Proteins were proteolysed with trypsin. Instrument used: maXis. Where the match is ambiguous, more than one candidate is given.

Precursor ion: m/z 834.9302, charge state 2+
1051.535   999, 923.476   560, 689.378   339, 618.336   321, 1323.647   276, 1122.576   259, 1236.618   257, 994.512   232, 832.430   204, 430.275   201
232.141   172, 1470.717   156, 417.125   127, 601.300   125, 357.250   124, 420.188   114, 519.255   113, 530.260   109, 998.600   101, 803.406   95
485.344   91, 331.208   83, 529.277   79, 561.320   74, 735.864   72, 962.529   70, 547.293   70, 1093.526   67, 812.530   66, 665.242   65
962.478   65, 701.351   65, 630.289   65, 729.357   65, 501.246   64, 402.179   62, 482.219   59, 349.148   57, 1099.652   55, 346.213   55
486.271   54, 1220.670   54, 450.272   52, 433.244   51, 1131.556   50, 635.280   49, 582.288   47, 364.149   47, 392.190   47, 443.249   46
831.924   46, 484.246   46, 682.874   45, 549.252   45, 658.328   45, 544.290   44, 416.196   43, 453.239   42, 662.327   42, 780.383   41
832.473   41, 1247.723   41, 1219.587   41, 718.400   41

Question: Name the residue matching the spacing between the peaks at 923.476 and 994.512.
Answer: The residue mass of alanine (A) is 71.037, which matches the gap of 71.036.

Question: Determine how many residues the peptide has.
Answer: Number of residues: 17.

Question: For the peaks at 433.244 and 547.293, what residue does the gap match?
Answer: For a gap of 114.049, the match is asparagine (N), with residue mass 114.043.

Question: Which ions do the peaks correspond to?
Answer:
  232.141 y2
  331.208 y3
  430.275 y4
  561.320 y5
  689.378 y7
  923.476 y9
  994.512 y10
  1122.576 y12
  1236.618 y13
  1323.647 y14
  662.327 y14²⁺
  1470.717 y15
  735.864 y15²⁺
  346.213 b3
  433.244 b4
  547.293 b5
  544.290 y5-NH3
  453.239 y9-H2O²⁺
  1219.587 y13-NH3
  529.277 b5-H2O
  530.260 b5-NH3
  601.300 b6-NH3
  658.328 b7-NH3
  729.357 b8-NH3
  962.478 b10-H2O
  349.148 internal FSN
  420.188 internal FSNA

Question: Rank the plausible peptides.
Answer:
1) VVFSNAGASFAGMVVGR (high)

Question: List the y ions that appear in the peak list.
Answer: y2, y3, y4, y5, y7, y9, y10, y12, y13, y14 and y15.

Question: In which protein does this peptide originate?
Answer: AT5G66420 protein (At5g66420, Q9FJZ7), residues 183 to 199 (not unique: other genes encoding it, 3).

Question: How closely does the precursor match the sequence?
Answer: Error in ppm: +0.3 (calculated m/z 834.9300).

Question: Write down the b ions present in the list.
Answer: b3, b4 and b5.